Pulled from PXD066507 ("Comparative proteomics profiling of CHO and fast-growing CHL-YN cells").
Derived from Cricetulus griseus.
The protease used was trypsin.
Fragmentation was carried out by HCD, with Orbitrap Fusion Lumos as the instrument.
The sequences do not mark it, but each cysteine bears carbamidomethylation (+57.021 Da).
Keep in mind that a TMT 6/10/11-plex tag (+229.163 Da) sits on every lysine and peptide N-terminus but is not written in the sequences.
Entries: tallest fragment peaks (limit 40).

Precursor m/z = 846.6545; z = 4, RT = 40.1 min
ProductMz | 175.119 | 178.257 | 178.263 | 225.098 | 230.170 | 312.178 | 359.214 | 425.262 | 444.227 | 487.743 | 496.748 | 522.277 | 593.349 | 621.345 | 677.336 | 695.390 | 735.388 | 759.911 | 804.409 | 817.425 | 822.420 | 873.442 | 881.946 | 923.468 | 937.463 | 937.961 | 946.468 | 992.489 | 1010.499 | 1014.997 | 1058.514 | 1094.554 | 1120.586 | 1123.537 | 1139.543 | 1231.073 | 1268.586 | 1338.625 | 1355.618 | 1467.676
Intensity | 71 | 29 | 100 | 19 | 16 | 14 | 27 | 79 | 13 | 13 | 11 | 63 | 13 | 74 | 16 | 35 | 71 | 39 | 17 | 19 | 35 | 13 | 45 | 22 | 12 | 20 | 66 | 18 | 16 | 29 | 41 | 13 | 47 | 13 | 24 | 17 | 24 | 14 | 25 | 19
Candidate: EYVNSTSEESHEEDEIRPVQQQDLHR
Chance of being right: 99%
Monoisotopic mass: 3382.5865 Da | Precursor mass error: +0.7 ppm | Intensity explained: 80% | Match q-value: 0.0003 | Observed mass: 3382.589 Da
Matched peaks:
175.119 y1
225.098 int. SH
230.170 whole tag
312.178 y2
359.214 b1
425.262 y3
522.277 b2
593.349 a3
621.345 b3
695.390 y11++
735.388 b4
759.911 y12++
804.409 b5-H2O
817.425 y13++
822.420 b5
881.946 y14++
923.468 b6
937.463 y15-H2O++
937.961 y15-NH3++
946.468 y15++
992.489 b7-H2O
1010.499 b7
1014.997 y16++
1058.514 y17++
1120.586 y9
1139.543 b8
1231.073 y20++
1268.586 b9
1355.618 b10